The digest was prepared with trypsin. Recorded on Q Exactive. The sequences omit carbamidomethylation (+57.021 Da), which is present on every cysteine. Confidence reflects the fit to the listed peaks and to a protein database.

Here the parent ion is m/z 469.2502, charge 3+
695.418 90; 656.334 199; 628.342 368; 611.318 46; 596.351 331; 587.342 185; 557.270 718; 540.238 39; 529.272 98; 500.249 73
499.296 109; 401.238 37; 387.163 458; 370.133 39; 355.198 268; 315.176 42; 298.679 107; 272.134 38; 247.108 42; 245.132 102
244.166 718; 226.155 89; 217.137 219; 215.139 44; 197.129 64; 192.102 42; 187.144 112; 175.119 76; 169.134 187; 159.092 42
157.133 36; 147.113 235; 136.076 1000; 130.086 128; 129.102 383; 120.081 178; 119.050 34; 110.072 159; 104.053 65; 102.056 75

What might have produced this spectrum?
1. RDDLGVYTIEPK	firm, 99%

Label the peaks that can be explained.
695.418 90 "n/a"; 656.334 199 "b(6)"; 628.342 368 "a(6)"; 611.318 46 "n/a"; 596.351 331 "n/a"; 587.342 185 "y(5)"; 557.270 718 "b(5)"; 540.238 39 "b(5)-NH3"; 529.272 98 "a(5)"; 500.249 73 "b(4)"
499.296 109 "n/a"; 401.238 37 "n/a"; 387.163 458 "b(3)"; 370.133 39 "b(3)-NH3"; 355.198 268 "y(3)-H2O"; 315.176 42 "n/a"; 298.679 107 "n/a"; 272.134 38 "b(2)"; 247.108 42 "n/a"; 245.132 102 "n/a"
244.166 718 "y(2)"; 226.155 89 "y(2)-H2O"; 217.137 219 "n/a"; 215.139 44 "int TI"; 197.129 64 "int TI-H2O"; 192.102 42 "n/a"; 187.144 112 "int TI-CO"; 175.119 76 "n/a"; 169.134 187 "n/a"; 159.092 42 "n/a"
157.133 36 "n/a"; 147.113 235 "y(1)"; 136.076 1000 "immonium Y"; 130.086 128 "y(1)-NH3"; 129.102 383 "y(1)-H2O"; 120.081 178 "n/a"; 119.050 34 "n/a"; 110.072 159 "n/a"; 104.053 65 "n/a"; 102.056 75 "immonium E"

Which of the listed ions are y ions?
y1, y2 and y5.

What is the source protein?
OmpA family protein (FUT82_03865, A0AAE6IS73, Treponema phagedenis), residues 109 to 120 (shared; other genes: 1).

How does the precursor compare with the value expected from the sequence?
By calculation the m/z is 469.2489, which means an error of +2.8 ppm.

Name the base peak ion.
You are looking at immonium Y at m/z 136.076, which corresponds to the immonium ion of tyrosine.